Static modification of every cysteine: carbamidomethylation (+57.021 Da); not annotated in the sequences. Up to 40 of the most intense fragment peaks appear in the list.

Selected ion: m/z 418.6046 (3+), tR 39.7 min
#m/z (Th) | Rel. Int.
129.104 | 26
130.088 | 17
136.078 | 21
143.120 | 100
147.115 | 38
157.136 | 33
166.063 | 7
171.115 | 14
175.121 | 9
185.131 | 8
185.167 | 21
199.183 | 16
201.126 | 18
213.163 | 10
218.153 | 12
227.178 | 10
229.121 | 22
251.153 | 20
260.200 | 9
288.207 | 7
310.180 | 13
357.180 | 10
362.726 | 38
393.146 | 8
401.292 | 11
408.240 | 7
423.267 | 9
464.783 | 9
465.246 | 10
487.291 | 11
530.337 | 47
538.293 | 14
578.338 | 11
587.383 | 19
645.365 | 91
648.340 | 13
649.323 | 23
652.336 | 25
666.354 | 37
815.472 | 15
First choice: ILVIAEKPSVGK
Probability: 90%
Modified residues: none
Elemental formula: C58H104N14O16
Calculated monoisotopic mass: 1252.7755 Da
Precursor error: +13.1 ppm
Intensity explained: 18%
Bonds covered: 5 of 11
From protein: DNA topoisomerase (RAK27_06545, A0AAW9JPC2)
Location: 3-14
Taxon: Carnobacterium maltaromaticum
Observed mass: 1252.792 Da
Residues the ladder does not order: A5-K7, P8-G11
Fragment ions: 147.12 -> y1 | 487.29 -> y5 | 815.47 -> y8 | 408.24 -> y8++ | 464.78 -> y9++ | 227.18 -> b2 | 129.10 -> y1-H2O | 130.09 -> y1-NH3 | 199.18 -> a2

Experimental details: The sample: material: bacterial cells; medium: meat simulation medium; time: exponential growth phase. Enzyme: trypsin. The spectra come from Q Exactive HF-X, and fragmentation was by HCD.